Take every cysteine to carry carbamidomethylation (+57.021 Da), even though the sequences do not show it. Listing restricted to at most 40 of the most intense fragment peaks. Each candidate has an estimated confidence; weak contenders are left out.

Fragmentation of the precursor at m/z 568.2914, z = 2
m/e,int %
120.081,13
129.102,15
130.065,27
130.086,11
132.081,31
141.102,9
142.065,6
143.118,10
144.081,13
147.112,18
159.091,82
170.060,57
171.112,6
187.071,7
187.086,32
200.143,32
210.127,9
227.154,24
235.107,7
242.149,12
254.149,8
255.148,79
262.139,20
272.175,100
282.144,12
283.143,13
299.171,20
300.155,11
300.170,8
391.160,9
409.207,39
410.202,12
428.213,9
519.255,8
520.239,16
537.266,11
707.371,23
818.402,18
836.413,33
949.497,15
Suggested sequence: WIEGLQFDK - very high, 99%
Elemental formula: C54H78N12O15
Precursor error: -2.4 ppm
Share of listed intensity explained: 59%
Cleavages seen: 7 of 8
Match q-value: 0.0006
What each peak is:
imm. F 120.081
y1-H2O+ 129.102
y1-NH3+ 130.086
internal-GL-CO 143.118
y1+ 147.112
imm. W 159.091
internal-GL 171.112
internal-EG 187.071
internal-LQ 242.149
y2+ 262.139
a2+ 272.175
internal-IEG-H2O 282.144
internal-GLQ 299.171
internal-IEG 300.155
b2+ 300.170
internal-QFD 391.160
y3+ 409.207
internal-EGLQ 428.213
y4-H2O+ 519.255
y4-NH3+ 520.239
y4+ 537.266
y6+ 707.371
y7-H2O+ 818.402
y7+ 836.413
y8+ 949.497

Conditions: The study covers Candidatus Kuenenia stuttgartensis and Candidatus Brocadia sapporoensis. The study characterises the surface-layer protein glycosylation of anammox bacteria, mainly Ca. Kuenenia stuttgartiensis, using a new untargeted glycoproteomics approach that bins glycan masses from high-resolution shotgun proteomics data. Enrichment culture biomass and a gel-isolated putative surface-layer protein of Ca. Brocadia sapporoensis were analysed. Sample details: material: enrichment culture biomass. Protease: trypsin. MS/MS on Q Exactive, fragmentation by HCD.